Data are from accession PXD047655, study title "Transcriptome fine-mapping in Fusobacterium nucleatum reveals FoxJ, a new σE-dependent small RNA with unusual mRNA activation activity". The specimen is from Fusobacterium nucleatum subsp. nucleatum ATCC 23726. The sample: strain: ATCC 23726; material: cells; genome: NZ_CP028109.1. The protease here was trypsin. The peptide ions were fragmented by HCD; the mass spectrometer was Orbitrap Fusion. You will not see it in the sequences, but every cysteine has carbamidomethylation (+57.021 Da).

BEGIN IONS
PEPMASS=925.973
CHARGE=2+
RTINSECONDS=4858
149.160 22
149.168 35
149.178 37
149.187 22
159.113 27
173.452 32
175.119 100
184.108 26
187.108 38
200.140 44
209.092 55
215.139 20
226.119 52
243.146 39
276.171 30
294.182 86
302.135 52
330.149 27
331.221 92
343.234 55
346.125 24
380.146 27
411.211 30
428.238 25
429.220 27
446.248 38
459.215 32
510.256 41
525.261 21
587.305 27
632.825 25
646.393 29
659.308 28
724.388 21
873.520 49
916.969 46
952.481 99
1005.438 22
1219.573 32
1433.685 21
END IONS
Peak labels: y(1) +R = 175.119, y(2) +R = 331.221, y(3) +D = 446.248, y(10)++ = 632.825, b(3) +KIT = 343.234, b(5) +ED = 587.305, y(3)-H2O = 428.238, y(3)-NH3 = 429.220, prec-H2O++ = 916.969, internal-TED = 346.125
Possible peptides:
- KITEDLYWIGAN[Deamidated]DRR	0.90
Monoisotopic mass: 1849.9323 Da | Matched intensity: 30% | Backbone bonds with an ion: 5 of 14 | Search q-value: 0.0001